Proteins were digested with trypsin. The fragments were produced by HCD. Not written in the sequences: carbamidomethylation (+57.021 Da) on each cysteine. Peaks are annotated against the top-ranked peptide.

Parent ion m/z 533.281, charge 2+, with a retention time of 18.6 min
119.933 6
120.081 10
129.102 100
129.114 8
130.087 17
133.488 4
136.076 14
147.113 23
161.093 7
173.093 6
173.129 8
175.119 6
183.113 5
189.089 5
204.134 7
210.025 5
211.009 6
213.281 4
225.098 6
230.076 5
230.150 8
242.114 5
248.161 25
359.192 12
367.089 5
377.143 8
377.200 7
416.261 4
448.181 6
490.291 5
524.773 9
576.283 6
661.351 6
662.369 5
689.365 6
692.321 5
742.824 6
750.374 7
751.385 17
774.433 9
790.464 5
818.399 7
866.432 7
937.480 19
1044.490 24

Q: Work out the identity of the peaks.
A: 147.113 -> y1+ +K; 248.161 -> y2+ +T; 377.200 -> y3+ +E; 490.291 -> y4+ +I; 751.385 -> y6+ +NF; 866.432 -> y7+ +D; 937.480 -> y8+ +A; 576.283 -> b5+; 689.365 -> b6+ +I; 818.399 -> b7+ +E; 129.102 -> y1-H2O+; 130.087 -> y1-NH3+; 230.150 -> y2-H2O+; 359.192 -> y3-H2O+; 183.113 -> b2-NH3+; 524.773 -> precursor-NH3++; 448.181 -> int(ADNF); 120.081 -> imm F

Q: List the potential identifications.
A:
* KADNFIETK [99%]